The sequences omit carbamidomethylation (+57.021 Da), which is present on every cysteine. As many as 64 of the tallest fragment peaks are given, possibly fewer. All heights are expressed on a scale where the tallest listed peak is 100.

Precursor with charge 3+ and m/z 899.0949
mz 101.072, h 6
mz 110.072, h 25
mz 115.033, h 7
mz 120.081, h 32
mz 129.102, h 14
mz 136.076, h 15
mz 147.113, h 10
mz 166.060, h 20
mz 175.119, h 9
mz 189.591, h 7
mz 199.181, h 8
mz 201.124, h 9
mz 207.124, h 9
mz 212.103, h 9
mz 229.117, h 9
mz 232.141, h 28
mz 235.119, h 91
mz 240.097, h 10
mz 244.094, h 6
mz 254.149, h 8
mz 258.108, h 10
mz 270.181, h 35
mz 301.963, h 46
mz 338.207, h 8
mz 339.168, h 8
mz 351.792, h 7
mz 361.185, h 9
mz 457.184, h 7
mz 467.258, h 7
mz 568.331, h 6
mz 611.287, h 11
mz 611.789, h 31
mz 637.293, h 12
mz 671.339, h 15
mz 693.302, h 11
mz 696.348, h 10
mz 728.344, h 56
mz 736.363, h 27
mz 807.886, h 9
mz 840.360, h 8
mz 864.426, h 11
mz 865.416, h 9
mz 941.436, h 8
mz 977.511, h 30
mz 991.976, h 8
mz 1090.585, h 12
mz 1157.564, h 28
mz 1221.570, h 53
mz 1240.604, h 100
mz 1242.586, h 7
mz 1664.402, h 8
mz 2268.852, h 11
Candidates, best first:
1. (-17.03)-QLLEFGLFHGDPHPGNIFAM(+15.99)QDGR, 90%
PTMs: cyclisation to pyroglutamate on the N-terminus and oxidation on M20
Monoisotopic mass: 2694.2649 Da
Share of listed intensity explained: 54%
Bonds covered: 8 of 23
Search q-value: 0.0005
Precursor neutral mass: 2694.263 Da
Stretches of unproven order: Q1-L3, E4-G6, L7-D11, P12-H13, P14-I17, A19-D22
Fragment annotation:
1240.604	b11+
235.119	internal-PH
728.344	y13++
1221.570	y11+
120.081	imm(F)
1157.564	y11-CH4SO+
232.141	y2+
110.072	imm(H)
671.339	b6+
611.287	y11++
693.302	y6+
696.348	y13-CH4SO++
207.124	internal-PH-CO
175.119	y1+
840.360	y7+
338.207	b3+
457.184	internal-FHGD
244.094	internal-QD
101.072	imm(Q)

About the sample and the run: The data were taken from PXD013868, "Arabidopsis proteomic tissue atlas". In terms of species, the sample is from Arabidopsis thaliana. The enzyme used for digestion was trypsin. Note that the data were acquired on Q Exactive HF with HCD fragmentation.